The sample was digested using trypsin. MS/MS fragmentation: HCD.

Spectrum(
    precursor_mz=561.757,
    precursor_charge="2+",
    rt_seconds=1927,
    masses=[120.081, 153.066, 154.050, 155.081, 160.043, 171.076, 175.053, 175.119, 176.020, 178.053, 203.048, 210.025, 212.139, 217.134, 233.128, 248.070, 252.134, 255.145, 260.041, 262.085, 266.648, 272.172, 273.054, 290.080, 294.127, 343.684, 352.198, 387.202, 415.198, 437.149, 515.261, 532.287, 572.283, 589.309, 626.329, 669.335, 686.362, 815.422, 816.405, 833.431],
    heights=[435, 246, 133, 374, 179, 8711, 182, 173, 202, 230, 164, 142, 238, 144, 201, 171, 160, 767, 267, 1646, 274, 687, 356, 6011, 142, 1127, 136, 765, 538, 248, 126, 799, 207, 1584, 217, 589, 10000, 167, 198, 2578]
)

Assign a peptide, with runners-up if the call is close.
(carb)-DMFPGPYPR, 99%

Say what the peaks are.
y6 686.362
b2 290.080
y7 833.431
a2 262.085
y5 589.309
y6++ 343.684
y4 532.287
y2-NH3 255.145
y2 272.172
y6-NH3 669.335
int PGPY 415.198
F immonium 120.081
int PG 155.081
y4++ 266.648
b3 437.149
y5-NH3 572.283
y7-NH3 816.405
y1 175.119
int PGP 252.134
y4-NH3 515.261

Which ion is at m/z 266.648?
Ion: y4++. m/z: 266.648. Corresponds to the last 4 residues (PYPR), charge 2+.